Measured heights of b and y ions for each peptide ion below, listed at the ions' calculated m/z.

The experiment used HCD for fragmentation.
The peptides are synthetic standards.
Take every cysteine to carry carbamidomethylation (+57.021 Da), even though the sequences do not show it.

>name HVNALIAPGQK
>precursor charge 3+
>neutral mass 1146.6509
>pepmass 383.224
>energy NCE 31
147.113 8 = y1
215.126 20 = y4^2+
237.135 22 = b2
250.645 3 = y5^2+
268.153 1 = b5^2+
275.171 7 = y2
332.193 20 = y3
351.178 15 = b3
422.215 84 = b4
429.246 100 = y4
500.283 34 = y5
501.280 7 = b10^2+
535.299 67 = b5
613.367 18 = y6
648.383 16 = b6

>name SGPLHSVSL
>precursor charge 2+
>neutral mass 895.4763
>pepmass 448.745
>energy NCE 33
110.071 26 = immonium H
132.102 94 = y1
145.061 27 = b2
219.134 100 = y2
242.114 8 = b3
290.148 4 = b6^2+
339.682 3 = b7^2+
355.198 3 = b4
376.719 10 = y7^2+
405.229 5 = y8^2+
405.234 5 = y4
492.257 28 = b5
542.293 11 = y5
579.289 30 = b6
655.377 3 = y6
678.357 23 = b7
752.430 6 = y7
765.389 15 = b8

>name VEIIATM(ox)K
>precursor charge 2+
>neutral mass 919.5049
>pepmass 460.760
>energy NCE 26
147.113 4 = y1
229.118 100 = b2
294.148 6 = y2
342.202 19 = b3
346.704 7 = y6^2+
395.196 12 = y3
466.233 40 = y4
579.317 54 = y5
692.401 85 = y6
821.444 22 = y7

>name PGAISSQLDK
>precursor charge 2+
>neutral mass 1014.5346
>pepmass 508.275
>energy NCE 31
147.113 38 = y1
155.081 56 = b2
226.119 76 = b3
262.140 21 = y2
339.203 27 = b4
375.224 8 = y3
426.235 8 = b5
503.282 6 = y4
590.314 25 = y5
641.325 13 = b7
677.346 96 = y6
790.430 38 = y7
861.468 47 = y8
869.436 13 = b9
918.489 100 = y9

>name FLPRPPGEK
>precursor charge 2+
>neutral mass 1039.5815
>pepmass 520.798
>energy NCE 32
147.113 7 = y1
257.660 1 = b4^2+
261.160 11 = b2
306.187 1 = b5^2+
333.177 2 = y3
342.195 1 = y6^2+
390.722 67 = y7^2+
430.230 1 = y4
447.264 8 = y8^2+
514.314 3 = b4
527.282 9 = y5
611.366 1 = b5
683.383 2 = y6
765.441 2 = b7
780.436 100 = y7
893.520 2 = y8
894.483 5 = b8